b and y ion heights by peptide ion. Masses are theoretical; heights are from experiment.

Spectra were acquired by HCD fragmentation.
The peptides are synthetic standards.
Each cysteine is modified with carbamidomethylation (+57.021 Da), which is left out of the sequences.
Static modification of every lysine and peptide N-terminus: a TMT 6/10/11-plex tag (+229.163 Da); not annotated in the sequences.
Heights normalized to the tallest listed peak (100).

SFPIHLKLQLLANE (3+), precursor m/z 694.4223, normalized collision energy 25
148.060 9 y1+
262.103 50 y2+
333.140 19 y3+
406.237 62 b5++
446.225 22 y4+
462.779 28 b6++
464.271 9 b2+
559.309 25 y5+
641.408 66 b7++
674.407 31 b4+
687.367 12 y6+
697.950 62 b8++
704.430 16 y10++
761.979 97 b9++
800.451 16 y7+
809.498 6 y12++
811.466 12 b5+
818.521 91 b10++
875.063 84 b11++
910.582 100 b12++
967.603 12 b13++
1157.709 16 y8+
1270.793 12 y9+

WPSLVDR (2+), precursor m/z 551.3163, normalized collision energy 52
175.119 100 y1+
290.146 8 y2+
389.214 3 y3+
416.250 31 b1+
502.298 2 y4+
513.302 2 b2+
589.330 3 y5+
600.334 11 b3+
686.383 7 y6+
713.418 1 b4+

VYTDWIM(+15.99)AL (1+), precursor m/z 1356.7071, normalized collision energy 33
329.239 20 b1+
350.174 2 y3+
492.302 17 b2+
593.350 12 b3+
708.377 100 b4+
894.456 57 b5+
1007.540 43 b6+
1154.575 7 b7+
1225.612 3 b8+

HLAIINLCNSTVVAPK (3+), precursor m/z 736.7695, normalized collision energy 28
332.721 6 b4++
376.276 56 y1+
446.284 28 b6++
473.328 100 y2+
502.826 17 b7++
544.366 61 y3+
551.350 11 b3+
582.842 6 b8++
639.863 11 b9++
643.434 78 y4+
664.434 11 b4+
683.379 11 b10++
716.395 50 y11++
733.903 6 b11++
742.502 33 y5+
777.518 22 b5+
832.971 6 b13++
843.550 11 y6+
891.561 11 b6+
1004.645 17 b7+